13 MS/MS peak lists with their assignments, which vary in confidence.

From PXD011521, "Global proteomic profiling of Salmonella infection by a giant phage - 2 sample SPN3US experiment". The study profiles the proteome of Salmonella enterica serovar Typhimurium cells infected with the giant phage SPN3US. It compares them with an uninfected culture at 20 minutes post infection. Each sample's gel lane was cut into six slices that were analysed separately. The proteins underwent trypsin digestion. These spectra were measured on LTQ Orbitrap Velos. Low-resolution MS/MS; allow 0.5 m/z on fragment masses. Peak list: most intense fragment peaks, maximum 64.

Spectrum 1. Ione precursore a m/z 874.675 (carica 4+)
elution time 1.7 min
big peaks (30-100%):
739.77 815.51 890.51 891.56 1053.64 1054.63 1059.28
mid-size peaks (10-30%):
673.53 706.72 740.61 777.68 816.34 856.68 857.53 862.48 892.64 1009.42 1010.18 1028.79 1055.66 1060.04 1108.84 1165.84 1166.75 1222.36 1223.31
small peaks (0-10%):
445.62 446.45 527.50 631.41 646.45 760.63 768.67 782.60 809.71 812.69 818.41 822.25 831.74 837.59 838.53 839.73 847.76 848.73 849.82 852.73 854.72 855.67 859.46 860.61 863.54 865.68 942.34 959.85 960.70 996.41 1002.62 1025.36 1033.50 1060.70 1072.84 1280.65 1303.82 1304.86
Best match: GQDDAIMEQHHIAPIDM[Oxidation]VVVNLYPFAETVAR
Probability correct: 0.55
Next best: GQDDAIM[Oxidation]EQHHIAPIDMVVVNLYPFAETVAR (prob. 0.35)
What each peak is (first sequence): 527.50 y9(2+); 646.45 y6; 673.53 b18(3+); 706.72 b19(3+); 739.77 b20(3+); 777.68 b21(3+); 815.51 b22(3+); 860.61 b8; 890.51 y8; 891.56 y8 iso1; 1009.42 b18(2+); 1053.64 y9; 1054.63 y9 iso1; 1059.28 b19(2+); 1108.84 b20(2+) or y20-H2O(2+); 1165.84 b21(2+); 1222.36 b22(2+); 1280.65 y11; 1303.82 b23(2+)

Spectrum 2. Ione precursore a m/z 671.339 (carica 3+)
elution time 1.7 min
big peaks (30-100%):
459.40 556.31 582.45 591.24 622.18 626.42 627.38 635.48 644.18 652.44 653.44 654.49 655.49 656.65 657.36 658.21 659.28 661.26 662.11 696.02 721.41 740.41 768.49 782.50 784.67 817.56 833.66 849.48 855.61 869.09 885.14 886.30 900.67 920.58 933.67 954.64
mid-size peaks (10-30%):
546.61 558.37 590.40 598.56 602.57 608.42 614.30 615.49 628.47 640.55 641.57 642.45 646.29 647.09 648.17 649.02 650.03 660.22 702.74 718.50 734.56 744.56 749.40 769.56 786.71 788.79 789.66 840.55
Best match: IVMEALC[Carbamidomethyl]QFAQVFQAEK
Probability correct: 0.90
Order not shown by the fragments: I1-V2, M3-L6, Q8-F9, F13-Q14
What each peak is: 582.45 b10(2+); 598.56 y10(2+); 622.18 y5; 646.29 b11(2+); 657.36 b6; 696.02 b12(2+); 721.41 y6; 817.56 b7; 833.66 b14(2+); 849.48 y7; 869.09 b15(2+); 900.67 y15(2+); 920.58 y8; 933.67 b16(2+)

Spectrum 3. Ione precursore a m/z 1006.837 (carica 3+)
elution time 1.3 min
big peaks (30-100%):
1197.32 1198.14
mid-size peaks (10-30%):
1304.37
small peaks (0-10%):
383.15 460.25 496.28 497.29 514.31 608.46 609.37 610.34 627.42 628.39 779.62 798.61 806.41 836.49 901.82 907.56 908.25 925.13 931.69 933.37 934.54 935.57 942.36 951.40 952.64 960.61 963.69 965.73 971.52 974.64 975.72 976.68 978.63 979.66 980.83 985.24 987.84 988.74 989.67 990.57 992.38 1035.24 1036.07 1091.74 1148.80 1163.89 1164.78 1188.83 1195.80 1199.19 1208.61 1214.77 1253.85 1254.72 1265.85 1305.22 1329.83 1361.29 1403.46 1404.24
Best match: NIALTIPNLPADEVPVGKDENDNVEVSR
Probability correct: 0.90
Order not shown by the fragments: N1-L4, P7-V14, P15-R28
What each peak is: 496.28 b5-NH3; 497.29 b5-NH3 iso1; 609.37 b6-NH3; 610.34 b6-NH3 iso1; 779.62 y14(2+); 1197.32 y22(2+); 1253.85 y23(2+); 1304.37 y24(2+)

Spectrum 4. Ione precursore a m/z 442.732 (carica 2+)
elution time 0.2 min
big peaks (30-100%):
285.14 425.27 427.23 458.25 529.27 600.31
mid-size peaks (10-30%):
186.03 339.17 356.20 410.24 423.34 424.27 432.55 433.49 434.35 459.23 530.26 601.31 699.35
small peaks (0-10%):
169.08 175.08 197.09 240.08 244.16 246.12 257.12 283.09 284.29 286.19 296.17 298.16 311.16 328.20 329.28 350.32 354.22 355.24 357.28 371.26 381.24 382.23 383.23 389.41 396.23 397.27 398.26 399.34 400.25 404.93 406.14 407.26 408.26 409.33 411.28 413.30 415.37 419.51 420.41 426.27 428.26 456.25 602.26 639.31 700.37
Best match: ANVAAPDAR
Probability correct: 0.99
Order not shown by the fragments: P6-D7
What each peak is: 169.08 b2-NH3; 175.08 y1; 186.03 b2; 246.12 y2; 257.12 a3; 285.14 b3; 328.20 a4; 339.17 b4-NH3; 356.20 b4; 357.28 b4 iso1; 407.26 y8(2+); 410.24 b5-NH3; 411.28 b5-NH3 iso1; 427.23 b5; 428.26 b5 iso1; 458.25 y4; 459.23 y4 iso1; 529.27 y5; 530.26 y5 iso1; 600.31 y6; 601.31 y6 iso1; 639.31 b7; 699.35 y7; 700.37 y7 iso1

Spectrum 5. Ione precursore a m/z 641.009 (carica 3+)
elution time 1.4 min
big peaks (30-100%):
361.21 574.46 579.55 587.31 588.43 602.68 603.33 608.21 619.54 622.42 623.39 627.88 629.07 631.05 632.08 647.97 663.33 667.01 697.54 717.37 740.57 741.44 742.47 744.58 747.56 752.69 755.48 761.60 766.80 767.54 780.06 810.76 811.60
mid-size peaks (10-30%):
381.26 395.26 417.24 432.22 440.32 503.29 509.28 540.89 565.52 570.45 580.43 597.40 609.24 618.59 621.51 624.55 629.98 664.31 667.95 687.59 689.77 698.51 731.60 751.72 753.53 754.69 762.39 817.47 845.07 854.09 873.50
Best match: LPAIPELTVGGGVNWQNR
Probability correct: 0.90
Order not shown by the fragments: L1-I4, P5-E6, L7-G11, G12-V13, Q16-R18
What each peak is: 395.26 b4; 417.24 y3; 603.33 y4; 621.51 b6; 717.37 y5; 873.50 y7

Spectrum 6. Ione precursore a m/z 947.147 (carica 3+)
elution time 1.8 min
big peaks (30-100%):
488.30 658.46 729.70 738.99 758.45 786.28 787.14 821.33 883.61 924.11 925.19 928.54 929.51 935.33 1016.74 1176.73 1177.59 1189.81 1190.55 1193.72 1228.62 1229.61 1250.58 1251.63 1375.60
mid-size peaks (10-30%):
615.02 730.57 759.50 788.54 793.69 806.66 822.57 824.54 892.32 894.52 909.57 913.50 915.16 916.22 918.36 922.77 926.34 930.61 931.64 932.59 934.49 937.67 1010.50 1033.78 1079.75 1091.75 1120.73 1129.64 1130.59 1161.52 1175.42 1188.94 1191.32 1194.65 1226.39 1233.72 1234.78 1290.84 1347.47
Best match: LAGEPSGQEFLVFTLGNEEYGIDILK
Probability correct: 0.90
Order not shown by the fragments: L1-L11, G21-I22, D23-L25
What each peak is: 488.30 y4; 658.46 y6; 738.99 b14(2+); 806.66 y14(2+); 821.33 y7; 1079.75 y9; 1091.75 b20(2+); 1129.64 b11; 1176.73 b22(2+); 1193.72 y10; 1194.65 y10 iso1; 1228.62 b12; 1229.61 b12 iso1; 1250.58 y11; 1251.63 y11 iso1; 1290.84 b24(2+) or y23-H2O(2+); 1347.47 b25(2+); 1375.60 b13

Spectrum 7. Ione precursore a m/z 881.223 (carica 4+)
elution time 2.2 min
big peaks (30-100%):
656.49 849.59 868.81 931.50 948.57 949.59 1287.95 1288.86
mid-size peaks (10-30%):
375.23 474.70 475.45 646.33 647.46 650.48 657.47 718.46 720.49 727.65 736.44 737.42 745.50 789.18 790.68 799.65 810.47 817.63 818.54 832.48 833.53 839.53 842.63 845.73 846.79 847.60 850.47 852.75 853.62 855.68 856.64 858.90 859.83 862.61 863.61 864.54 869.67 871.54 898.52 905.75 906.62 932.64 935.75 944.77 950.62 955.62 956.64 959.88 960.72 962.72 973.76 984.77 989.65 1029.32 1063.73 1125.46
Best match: HQINATALVPPAVSLWLQAIQEWGGNAPLASLR
Probability correct: 0.90
Order not shown by the fragments: H1-A7, P10-W23, G25-N26, P28-A30, S31-R33
What each peak is: 375.23 y3; 656.49 y6; 657.47 y6 iso1; 718.46 b7-H2O; 727.65 y7; 736.44 b7; 737.42 b7 iso1; 832.48 b8-NH3; 849.59 b8; 850.47 b8 iso1; 898.52 y9; 931.50 b9-NH3; 932.64 b9-NH3 iso1; 948.57 b9; 949.59 b9 iso1; 955.62 y10; 1287.95 y24(2+)

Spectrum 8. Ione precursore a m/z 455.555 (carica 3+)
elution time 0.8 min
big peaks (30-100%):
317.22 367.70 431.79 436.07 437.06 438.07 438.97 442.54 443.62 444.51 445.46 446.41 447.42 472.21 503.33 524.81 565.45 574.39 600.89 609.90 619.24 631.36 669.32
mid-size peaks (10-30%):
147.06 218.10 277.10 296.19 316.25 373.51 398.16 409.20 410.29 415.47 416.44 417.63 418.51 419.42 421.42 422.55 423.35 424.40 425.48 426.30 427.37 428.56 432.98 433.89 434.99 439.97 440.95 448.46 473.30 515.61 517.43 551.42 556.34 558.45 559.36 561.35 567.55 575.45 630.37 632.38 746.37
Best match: DRAEFDQWVAK
Probability correct: 0.99
Order not shown by the fragments: D1-E4
What each peak is: 147.06 y1; 218.10 y2; 316.25 y5(2+); 317.22 y3; 367.70 b6(2+); 431.79 b7(2+); 472.21 b4; 473.30 b4 iso1; 503.33 y4; 524.81 b8(2+); 574.39 b9(2+); 609.90 b10(2+); 619.24 b5; 631.36 y5; 632.38 y5 iso1; 746.37 y6

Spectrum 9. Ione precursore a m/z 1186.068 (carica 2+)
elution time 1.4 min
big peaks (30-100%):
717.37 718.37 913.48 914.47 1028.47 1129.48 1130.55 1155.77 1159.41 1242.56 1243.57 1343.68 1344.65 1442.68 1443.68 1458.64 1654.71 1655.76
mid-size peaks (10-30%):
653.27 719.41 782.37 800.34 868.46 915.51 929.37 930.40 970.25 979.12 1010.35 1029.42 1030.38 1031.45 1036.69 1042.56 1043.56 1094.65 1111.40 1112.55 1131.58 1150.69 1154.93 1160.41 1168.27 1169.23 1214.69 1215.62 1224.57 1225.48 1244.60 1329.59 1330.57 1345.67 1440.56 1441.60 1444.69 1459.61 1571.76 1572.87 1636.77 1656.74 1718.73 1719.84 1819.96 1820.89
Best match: ALDDHTFEVTLSEPVPYFYK
Probability correct: 0.99
Order not shown by the fragments: L2-D3, L11-S12, P14-V15, P16-F18, Y19-K20
What each peak is: 653.27 b6; 717.37 y5; 718.37 y5 iso1; 782.37 b7-H2O; 800.34 b7; 913.48 y7; 914.47 y7 iso1; 929.37 b8; 979.12 y16(2+); 1010.35 b9-H2O; 1028.47 b9; 1029.42 b9 iso1; 1031.45 b18(2+); 1036.69 y17(2+); 1042.56 y8; 1043.56 y8 iso1; 1129.48 y9 or b10; 1150.69 y19(2+); 1224.57 b11-H2O or y10-H2O; 1242.56 y10; 1243.57 y10 iso1; 1329.59 b12; 1330.57 b12 iso1; 1343.68 y11; 1344.65 y11 iso1; 1440.56 b13-H2O; 1441.60 b13-H2O iso1; 1442.68 y12; 1443.68 y12 iso1; 1458.64 b13; 1459.61 b13 iso1; 1571.76 y13; 1572.87 y13 iso1; 1636.77 b15-H2O; 1654.71 b15; 1655.76 b15 iso1; 1718.73 y14; 1719.84 y14 iso1; 1819.96 y15; 1820.89 y15 iso1

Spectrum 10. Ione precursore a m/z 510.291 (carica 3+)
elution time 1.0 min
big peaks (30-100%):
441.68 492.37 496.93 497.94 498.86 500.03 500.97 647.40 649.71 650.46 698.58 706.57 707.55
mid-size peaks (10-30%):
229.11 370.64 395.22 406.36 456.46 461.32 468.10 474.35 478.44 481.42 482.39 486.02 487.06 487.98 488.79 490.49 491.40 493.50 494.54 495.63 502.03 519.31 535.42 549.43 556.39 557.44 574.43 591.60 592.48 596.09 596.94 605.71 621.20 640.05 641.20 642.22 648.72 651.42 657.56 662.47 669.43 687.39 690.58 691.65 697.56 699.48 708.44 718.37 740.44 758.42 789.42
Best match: INVTQLAAAQSLATK
Probability correct: 0.99
Order not shown by the fragments: I1-Q5, L12-K15
What each peak is: 395.22 y8(2+); 406.36 b8(2+); 441.68 b9(2+); 496.93 b10-H2O(2+); 519.31 y5; 549.43 b11(2+); 556.39 b5; 647.40 y6; 669.43 b6; 718.37 y7; 740.44 b7; 789.42 y8

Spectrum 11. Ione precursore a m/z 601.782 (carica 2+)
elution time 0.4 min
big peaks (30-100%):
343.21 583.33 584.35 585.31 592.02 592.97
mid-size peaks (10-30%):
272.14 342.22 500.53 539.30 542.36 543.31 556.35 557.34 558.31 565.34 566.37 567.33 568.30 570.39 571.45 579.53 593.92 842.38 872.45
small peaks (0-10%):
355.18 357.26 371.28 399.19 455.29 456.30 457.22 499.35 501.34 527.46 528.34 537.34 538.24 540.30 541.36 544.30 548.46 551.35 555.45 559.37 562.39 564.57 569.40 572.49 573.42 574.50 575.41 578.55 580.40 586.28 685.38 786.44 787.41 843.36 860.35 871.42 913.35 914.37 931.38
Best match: EDATTDNIAPR
Probability correct: 0.99
Order not shown by the fragments: D2-T4, N7-I8, P10-R11
What each peak is: 272.14 y2; 343.21 y3; 399.19 b4-H2O; 537.34 y10(2+); 570.39 y5; 685.38 y6; 786.44 y7; 842.38 b8-H2O; 860.35 b8; 913.35 b9-H2O; 931.38 b9

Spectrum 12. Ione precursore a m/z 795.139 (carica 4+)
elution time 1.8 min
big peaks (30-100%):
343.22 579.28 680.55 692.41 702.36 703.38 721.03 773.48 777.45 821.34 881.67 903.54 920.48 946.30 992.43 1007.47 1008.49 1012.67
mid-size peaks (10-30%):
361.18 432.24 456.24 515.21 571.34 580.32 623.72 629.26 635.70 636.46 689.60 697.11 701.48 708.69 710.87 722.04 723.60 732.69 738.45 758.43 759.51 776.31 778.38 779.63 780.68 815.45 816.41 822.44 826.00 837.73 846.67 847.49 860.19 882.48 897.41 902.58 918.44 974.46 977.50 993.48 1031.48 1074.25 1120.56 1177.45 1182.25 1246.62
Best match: SAADAVFQQLGGGDVSGAM[Oxidation]QDIDLIMDIPVK
Probability correct: 0.90
Order not shown by the fragments: S1-V6, F7-Q9, G11-V15, S16-Q20, D21-L24, P29-K31
What each peak is: 343.22 y3; 456.24 y4; 515.21 b6; 571.34 y5; 636.46 y11(2+); 702.36 y6; 703.38 y6 iso1; 708.69 b15(2+); 815.45 y7; 881.67 y16(2+); 918.44 b9; 1031.48 b10; 1074.25 y21(2+); 1182.25 b24(2+)

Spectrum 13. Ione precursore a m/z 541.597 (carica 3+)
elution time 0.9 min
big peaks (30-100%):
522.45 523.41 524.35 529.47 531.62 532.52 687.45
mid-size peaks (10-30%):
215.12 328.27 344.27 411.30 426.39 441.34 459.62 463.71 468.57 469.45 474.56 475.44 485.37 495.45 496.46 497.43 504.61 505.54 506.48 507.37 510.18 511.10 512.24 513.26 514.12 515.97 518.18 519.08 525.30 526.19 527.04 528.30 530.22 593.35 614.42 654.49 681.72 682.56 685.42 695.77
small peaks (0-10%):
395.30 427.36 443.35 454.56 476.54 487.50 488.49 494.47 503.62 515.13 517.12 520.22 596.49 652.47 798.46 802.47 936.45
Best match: VDSSGFLTEPTVADGK
Probability correct: 0.90
Order not shown by the fragments: V1-D2, S3-F6, L7-E9, P10-K16
What each peak is: 215.12 b2; 515.97 y10(2+); 593.35 b6; 687.45 y7; 936.45 b9